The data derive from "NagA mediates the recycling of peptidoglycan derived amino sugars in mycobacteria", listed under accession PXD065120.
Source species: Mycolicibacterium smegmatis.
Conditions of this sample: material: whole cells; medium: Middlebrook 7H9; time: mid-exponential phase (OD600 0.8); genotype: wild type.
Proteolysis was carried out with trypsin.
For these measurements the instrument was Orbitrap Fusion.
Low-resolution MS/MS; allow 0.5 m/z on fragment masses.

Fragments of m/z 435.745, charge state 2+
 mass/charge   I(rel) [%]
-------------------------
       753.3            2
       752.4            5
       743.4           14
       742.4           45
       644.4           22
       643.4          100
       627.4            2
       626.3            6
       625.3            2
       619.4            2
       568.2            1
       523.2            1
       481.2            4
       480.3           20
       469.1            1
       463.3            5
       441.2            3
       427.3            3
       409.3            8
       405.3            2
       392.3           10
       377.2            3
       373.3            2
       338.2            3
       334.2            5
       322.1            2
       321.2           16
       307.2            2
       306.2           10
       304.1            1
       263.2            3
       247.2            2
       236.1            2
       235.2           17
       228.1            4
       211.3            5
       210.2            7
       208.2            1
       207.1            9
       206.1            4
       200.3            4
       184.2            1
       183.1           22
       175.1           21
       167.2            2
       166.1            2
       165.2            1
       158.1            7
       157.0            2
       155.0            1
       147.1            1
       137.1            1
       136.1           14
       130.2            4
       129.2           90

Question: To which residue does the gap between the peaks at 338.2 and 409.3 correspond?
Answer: Gap of 71.1 observed, consistent with residue mass 71.0 for alanine (A).

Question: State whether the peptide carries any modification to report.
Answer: None to report.

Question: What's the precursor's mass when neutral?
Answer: 869.475 Da, where the mass equals 2 times (m/z − 1.00728).

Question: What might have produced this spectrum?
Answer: KVYAAYR [0.99]

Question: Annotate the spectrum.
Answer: 175.1 y1, 338.2 y2, 409.3 y3, 480.3 y4, 643.4 y5, 742.4 y6, 228.1 b2, 158.1 y1-NH3, 321.2 y2-NH3, 392.3 y3-NH3, 463.3 y4-NH3, 626.3 y5-NH3, 210.2 b2-H2O, 373.3 b3-H2O, 200.3 a2, 136.1 Y immonium, 481.2 y4+i, 627.4 y5-NH3+i, 644.4 y5+i, 743.4 y6+i

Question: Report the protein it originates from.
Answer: Pyruvate dehydrogenase E1 component (aceE, A0R0B0), residues 398 to 404.

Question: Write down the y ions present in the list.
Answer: y1, y2, y3, y4, y5 and y6.

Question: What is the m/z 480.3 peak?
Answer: The peak at m/z 480.3 comes from y4, that is, the last 4 residues (AAYR), charge 1+.